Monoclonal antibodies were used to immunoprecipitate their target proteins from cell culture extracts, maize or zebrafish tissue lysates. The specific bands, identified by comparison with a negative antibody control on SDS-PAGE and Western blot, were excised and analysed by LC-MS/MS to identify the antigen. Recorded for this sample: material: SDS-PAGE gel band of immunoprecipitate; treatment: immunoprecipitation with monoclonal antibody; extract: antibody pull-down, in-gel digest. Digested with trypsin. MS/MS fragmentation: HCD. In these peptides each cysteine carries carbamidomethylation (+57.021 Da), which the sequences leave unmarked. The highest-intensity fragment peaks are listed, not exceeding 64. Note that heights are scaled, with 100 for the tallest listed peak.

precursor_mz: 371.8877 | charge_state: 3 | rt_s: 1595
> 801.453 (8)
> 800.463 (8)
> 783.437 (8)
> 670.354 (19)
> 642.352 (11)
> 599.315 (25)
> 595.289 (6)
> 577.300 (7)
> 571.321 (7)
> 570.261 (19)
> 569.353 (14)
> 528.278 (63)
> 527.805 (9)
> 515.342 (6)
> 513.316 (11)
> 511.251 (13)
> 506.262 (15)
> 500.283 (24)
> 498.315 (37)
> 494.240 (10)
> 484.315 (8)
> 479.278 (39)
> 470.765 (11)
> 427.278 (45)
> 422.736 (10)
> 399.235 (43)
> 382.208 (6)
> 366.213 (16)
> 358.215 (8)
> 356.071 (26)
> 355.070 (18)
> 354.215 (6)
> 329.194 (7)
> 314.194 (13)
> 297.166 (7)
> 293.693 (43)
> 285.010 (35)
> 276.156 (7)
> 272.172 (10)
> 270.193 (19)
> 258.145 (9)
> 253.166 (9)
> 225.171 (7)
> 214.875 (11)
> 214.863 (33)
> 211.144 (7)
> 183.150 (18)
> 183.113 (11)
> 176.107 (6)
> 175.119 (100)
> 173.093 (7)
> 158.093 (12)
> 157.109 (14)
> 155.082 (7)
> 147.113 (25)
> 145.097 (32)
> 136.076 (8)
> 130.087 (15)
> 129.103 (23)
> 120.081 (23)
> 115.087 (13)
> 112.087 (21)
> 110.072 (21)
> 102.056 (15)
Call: RLEEAALRR - 0.99
Modified residues: none
Calculated mass: 1112.6414 Da
Precursor error: -0.2 ppm
Matched intensity: 56%
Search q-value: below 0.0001
Source protein: PAT complex subunit CCDC47 (CCDC47, Q96A33)
Species: Homo sapiens
Measured neutral mass: 1112.641 Da
Order not shown by the fragments: none
Explained peaks:
102.056	Imm-E
112.087	Imm-R-NH3
157.109	y1-H2O
158.093	y1-NH3
175.119	y1
253.166	b2-NH3
270.193	b2
293.693	y5^2+
314.194	y2-NH3
358.215	y6^2+
366.213	precursor-NH3^3+
382.208	b3-NH3
399.235	b3
422.736	y7^2+
427.278	y3-NH3
470.765	y8-NH3^2+
479.278	y8^2+
498.315	y4-NH3
500.283	a4
511.251	b4-NH3
515.342	y4
528.278	b4
569.353	y5-NH3
571.321	a5
599.315	b5
670.354	b6
783.437	b7